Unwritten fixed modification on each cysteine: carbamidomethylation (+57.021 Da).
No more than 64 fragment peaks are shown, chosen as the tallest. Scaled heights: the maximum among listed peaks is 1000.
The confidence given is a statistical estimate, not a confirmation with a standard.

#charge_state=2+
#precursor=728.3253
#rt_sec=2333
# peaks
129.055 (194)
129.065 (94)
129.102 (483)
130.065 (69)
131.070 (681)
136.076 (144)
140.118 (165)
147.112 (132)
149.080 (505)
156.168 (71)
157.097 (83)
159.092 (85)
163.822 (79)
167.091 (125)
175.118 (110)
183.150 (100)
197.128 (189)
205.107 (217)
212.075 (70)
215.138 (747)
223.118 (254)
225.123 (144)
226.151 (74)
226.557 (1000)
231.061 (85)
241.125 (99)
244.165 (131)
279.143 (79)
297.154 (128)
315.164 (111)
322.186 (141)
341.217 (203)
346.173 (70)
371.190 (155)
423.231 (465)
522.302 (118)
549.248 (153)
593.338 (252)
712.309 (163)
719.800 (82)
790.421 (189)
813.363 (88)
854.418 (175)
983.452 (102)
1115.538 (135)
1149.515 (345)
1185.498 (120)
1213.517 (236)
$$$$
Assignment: EIDDENM[+15.9949]AVTFR - very high
Cleavages seen: 8 of 11; Protein's organism: Arabidopsis thaliana; Measured neutral mass: 1454.636 Da
Ion assignments: 175.12 (y1), 322.19 (y2), 423.23 (y3), 522.30 (y4), 593.34 (y5), 854.42 (y7), 983.45 (y8), 1213.52 (y10), 790.42 (y7-64), 1149.52 (y10-64), 225.12 (b2-18), 215.14 (a2), 719.80 (parent-17(2+))

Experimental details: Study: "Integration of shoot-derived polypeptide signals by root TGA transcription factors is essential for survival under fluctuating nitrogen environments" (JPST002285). Sample origin: Arabidopsis thaliana. The digestion used trypsin. Instrument and fragmentation method: Orbitrap Exploris 480, HCD.